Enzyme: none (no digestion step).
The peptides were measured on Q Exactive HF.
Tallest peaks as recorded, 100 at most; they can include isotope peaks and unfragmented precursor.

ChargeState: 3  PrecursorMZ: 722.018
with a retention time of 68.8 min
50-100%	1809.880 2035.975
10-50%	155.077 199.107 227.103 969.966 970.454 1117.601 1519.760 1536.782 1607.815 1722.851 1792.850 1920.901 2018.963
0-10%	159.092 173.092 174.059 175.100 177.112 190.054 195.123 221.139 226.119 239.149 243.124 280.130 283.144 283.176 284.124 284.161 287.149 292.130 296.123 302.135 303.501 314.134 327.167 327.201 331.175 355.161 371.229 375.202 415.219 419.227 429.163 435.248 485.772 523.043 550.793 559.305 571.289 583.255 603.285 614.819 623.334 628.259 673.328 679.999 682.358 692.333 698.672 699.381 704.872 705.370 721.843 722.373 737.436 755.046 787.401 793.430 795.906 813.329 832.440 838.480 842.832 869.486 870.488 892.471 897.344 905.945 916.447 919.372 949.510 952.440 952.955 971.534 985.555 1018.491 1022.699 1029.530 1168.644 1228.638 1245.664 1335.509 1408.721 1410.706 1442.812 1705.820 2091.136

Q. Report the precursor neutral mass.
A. Result 2163.032 Da; calc: (m/z − 1.00728) × 3.

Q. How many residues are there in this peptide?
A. Length: 19 residues.

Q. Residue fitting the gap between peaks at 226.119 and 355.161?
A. Subtraction gives 129.042, which matches the residue mass of glutamate (E) (129.043).

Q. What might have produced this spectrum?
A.
  AGPESDAQYQFTGIKKYFN 0.99

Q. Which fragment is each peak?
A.
ion	m/z
internal PE-CO	199.107
b3+	226.119
internal PE	227.103
y2+	280.130
internal GPE	284.124
internal QY	292.130
internal PES-H2O	296.123
internal PES	314.134
a4+	327.167
b4+	355.161
internal FTGI	419.227
internal PESD	429.163
y7++	435.248
y8++	485.772
y9-NH3++	550.793
y9++	559.305
y4+	571.289
y10-NH3++	614.819
y10++	623.334
b7+	628.259
y5-NH3+	682.358
y5+	699.381
y11++	704.872
y13-NH3++	795.906
y7+	869.486
y7+ isotope	870.488
b9+	919.372
y16++	969.966
y17++	1018.491
y9+	1117.601
y10-NH3+	1228.638
y10+	1245.664
y11+	1408.721
y12-NH3+	1519.760
y12+	1536.782
y13+	1607.815
y14-NH3+	1705.820
y14+	1722.851
y15-NH3+	1792.850
y15+	1809.880
y16-H2O+	1920.901
y17-NH3+	2018.963
y17+	2035.975
Likely interfering peptide: TAEILELAGNAARD (2+), giving b2+ 173.092, b3+ 302.135, b4+ 415.219, y6+ 603.285, y8+ 787.401, y9+ 916.447, y10+ 1029.530